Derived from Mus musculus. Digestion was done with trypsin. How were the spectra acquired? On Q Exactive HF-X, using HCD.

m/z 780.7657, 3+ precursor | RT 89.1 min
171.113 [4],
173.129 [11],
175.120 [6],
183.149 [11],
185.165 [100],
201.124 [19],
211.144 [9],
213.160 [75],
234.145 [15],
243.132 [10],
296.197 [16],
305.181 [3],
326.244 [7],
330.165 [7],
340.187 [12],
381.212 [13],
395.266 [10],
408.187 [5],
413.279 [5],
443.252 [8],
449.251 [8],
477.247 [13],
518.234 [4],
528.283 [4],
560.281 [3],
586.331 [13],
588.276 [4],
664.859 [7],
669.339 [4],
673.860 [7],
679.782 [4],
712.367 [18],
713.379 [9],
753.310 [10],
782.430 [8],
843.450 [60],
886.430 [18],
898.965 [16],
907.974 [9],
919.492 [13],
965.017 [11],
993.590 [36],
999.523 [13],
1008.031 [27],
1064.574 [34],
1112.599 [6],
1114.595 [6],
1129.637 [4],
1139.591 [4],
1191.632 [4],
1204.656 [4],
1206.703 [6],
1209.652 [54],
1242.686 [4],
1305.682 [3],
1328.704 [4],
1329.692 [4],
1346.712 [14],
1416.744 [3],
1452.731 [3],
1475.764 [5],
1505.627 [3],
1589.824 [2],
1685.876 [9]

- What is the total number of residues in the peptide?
  The peptide has 21 residues.

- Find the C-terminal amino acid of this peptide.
  K = lysine.

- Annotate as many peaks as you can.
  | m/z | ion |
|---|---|
| 234.145 | y2+ +SK |
| 381.212 | y3+ +F |
| 528.283 | y4+ +F |
| 712.367 | y6+ +PS |
| 886.430 | y8+ +SS |
| 999.523 | y9+ +I |
| 1112.599 | y10+ +L |
| 1209.652 | y11+ +P |
| 1346.712 | y12+ +H |
| 673.860 | y12++ |
| 1475.764 | y13+ +E |
| 1685.876 | y15+ +PL |
| 843.450 | y15++ |
| 907.974 | y16++ +E |
| 1008.031 | y18++ +SL |
| 1064.574 | y19++ +L |
| 213.160 | b2+ +IV |
| 326.244 | b3+ +L |
| 413.279 | b4+ +S |
| 1191.632 | y11-H2O+ |
| 1328.704 | y12-H2O+ |
| 1329.692 | y12-NH3+ |
| 664.859 | y12-H2O++ |
| 898.965 | y16-H2O++ |
| 395.266 | b4-H2O+ |
| 185.165 | a2+ |
| 173.129 | int. LS-CO |
| 183.149 | int. PL-CO |
| 201.124 | int. LS |
| 211.144 | int. PL |
| 243.132 | int. LE |
| 330.165 | int. SLE |
| 340.187 | int. LEP |
| 443.252 | int. LSLE |
| 477.247 | int. PLEH |

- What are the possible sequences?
  IVLSLEPLEHPLISSPSFFSK, high

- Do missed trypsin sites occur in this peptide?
  No.